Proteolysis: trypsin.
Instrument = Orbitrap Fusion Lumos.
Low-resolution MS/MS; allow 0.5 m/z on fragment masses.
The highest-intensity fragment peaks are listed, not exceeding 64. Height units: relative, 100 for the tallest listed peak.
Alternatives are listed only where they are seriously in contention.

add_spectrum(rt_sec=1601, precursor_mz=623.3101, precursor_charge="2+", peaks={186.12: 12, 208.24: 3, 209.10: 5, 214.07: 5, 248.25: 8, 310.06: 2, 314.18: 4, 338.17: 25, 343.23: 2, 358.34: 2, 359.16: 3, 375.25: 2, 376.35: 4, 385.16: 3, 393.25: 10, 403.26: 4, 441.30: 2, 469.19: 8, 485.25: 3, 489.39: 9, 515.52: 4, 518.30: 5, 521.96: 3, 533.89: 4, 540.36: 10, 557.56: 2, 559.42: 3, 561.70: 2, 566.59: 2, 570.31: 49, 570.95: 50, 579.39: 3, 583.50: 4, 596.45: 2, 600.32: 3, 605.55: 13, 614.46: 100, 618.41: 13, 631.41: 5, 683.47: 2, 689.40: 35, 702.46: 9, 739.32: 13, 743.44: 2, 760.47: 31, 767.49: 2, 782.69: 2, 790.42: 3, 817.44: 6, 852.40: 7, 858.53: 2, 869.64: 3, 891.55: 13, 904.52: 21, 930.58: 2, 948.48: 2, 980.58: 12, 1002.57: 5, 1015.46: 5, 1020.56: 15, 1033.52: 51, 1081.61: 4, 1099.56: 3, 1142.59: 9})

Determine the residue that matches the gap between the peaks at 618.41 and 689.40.
Measured gap 70.99 versus residue mass 71.04: a match to alanine (A).

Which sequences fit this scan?
QPEMAAELQTK [0.99]

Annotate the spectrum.
208.24 → b2-H2O
209.10 → b2-NH3
248.25 → y2
338.17 → b3-NH3
358.34 → y3-H2O
359.16 → y3-NH3
376.35 → y3
469.19 → b4-NH3
489.39 → y4
540.36 → b5-NH3
559.42 → y10^2
614.46 → precursor-H2O^2
618.41 → y5
689.40 → y6
739.32 → b7-H2O
743.44 → y7-NH3
760.47 → y7
852.40 → b8-H2O
891.55 → y8
980.58 → b9-H2O
1002.57 → y9-H2O
1020.56 → y9
1081.61 → b10-H2O

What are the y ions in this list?
y2, y3, y4, y5, y6, y7, y8, y9 and y10.

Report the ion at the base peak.
That peak, m/z 614.46, is precursor-H2O^2: the whole peptide after loss of water.

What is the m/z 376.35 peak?
The ion at m/z 376.35 is y3, corresponding to the last 3 residues (QTK), charge 1+.